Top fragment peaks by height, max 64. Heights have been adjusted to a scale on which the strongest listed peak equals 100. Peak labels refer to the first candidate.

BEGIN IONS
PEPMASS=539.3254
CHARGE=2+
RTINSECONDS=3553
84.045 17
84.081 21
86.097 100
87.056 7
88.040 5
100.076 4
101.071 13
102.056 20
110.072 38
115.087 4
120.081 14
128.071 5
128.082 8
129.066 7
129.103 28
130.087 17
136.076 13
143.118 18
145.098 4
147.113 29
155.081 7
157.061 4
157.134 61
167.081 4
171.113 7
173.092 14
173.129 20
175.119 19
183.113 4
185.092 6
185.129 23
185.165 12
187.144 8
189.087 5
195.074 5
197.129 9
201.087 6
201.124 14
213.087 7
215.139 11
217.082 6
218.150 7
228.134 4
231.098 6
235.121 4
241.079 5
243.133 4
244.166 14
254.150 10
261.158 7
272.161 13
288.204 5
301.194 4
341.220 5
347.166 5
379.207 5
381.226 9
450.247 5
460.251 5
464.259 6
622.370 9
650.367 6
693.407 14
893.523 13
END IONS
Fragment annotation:
- 147.113: y1 +K
- 244.166: y2 +P
- 381.226: y3 +H
- 622.370: y5 +LQ
- 693.407: y6 +A
- 893.523: y8 +SL
- 185.129: b2 +AI
- 272.161: b3 +S
- 129.103: y1-H2O
- 130.087: y1-NH3
- 254.150: b3-H2O
- 157.134: a2
- 173.129: internal IS-CO
- 183.113: internal IS-H2O
- 201.124: internal IS
- 235.121: internal HP
- 379.207: internal LQH
- 450.247: internal ALQH
- 84.045: imm. Q-NH3
- 84.081: imm. K-NH3
- 86.097: imm. L/I
- 101.071: imm. Q
- 110.072: imm. H
Best match: AISLALQHPK (99%)
Elemental formula: C49H84N14O13 | Monoisotopic mass: 1076.6342 Da | Error: +1.9 ppm | Backbone bonds with an ion: 7 of 9 | Species: Caenorhabditis elegans | Neutral mass: 1076.636 Da

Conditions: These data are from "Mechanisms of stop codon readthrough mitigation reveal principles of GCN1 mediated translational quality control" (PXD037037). Species listed for the study: Caenorhabditis elegans and Homo sapiens. Digestion: trypsin. The peptide ions were fragmented by HCD; the mass spectrometer was Q Exactive HF.